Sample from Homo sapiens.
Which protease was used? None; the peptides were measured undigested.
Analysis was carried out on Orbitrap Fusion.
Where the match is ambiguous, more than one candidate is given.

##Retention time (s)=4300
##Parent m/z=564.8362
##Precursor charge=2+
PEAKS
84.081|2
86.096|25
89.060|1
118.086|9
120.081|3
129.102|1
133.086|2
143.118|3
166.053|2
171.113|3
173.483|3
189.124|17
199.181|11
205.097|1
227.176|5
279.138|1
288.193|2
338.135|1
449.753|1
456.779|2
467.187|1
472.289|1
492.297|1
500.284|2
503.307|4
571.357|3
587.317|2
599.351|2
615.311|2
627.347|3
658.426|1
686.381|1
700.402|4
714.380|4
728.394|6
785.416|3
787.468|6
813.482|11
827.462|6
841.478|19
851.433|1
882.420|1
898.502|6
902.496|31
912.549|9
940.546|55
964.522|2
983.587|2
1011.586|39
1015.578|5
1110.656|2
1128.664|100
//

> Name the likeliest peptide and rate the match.
LLDERTLVAV (prob. 0.99)

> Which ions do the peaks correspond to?
86.096: imm. L/I
118.086: y1
171.113: y2-H2O
189.124: y2
199.181: a2
227.176: b2
288.193: y3
500.284: int. ERTL
599.351: a5
627.347: b5
658.426: y6
700.402: a6
728.394: b6
787.468: y7
813.482: a7
841.478: b7
902.496: y8
912.549: a8
940.546: b8
983.587: a9
1011.586: b9
1015.578: y9
1128.664: precursor

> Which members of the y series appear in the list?
y1, y2, y3, y6, y7, y8 and y9.